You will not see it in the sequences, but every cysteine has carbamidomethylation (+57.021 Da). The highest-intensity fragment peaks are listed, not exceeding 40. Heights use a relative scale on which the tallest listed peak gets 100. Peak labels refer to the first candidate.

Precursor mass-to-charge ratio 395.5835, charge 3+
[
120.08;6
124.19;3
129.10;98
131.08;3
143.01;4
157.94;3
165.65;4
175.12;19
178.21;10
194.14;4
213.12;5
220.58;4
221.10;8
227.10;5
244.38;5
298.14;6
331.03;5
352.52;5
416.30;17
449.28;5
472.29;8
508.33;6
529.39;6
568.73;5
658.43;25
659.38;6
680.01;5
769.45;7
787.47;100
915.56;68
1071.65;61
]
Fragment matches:
| m/z | ion |
|---|---|
| 416.30 | y3 +LRK |
| 529.39 | y4 +I |
| 658.43 | y5 +E |
| 787.47 | y6 +E |
| 915.56 | y7 +K |
| 1071.65 | y9 +GV |
| 769.45 | b7 |
| 129.10 | y1-H2O |
| 449.28 | y7-H2O++ |
Candidates, best first:
* LGVKEEILRK: 99%
Modifications: none; Formula: C53H97N15O15; Theoretical neutral mass: 1183.7289 Da; Error: -0.2 ppm; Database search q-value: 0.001; Precursor neutral mass: 1183.729 Da; Order not fixed by the main ion series: G2-V3, L8-K10

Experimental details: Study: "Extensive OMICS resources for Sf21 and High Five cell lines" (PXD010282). Species listed for the study: Spodoptera frugiperda and Trichoplusia ni. Sample details: strain: High Five; material: cells; extract: tryptic peptides, high pH reversed-phase prefractionated; method: MaxQuant Andromeda peak list, HCD FTMS. Proteins were digested with trypsin. Processing: isotope clusters collapsed and converted to charge 1; other peaks left as measured.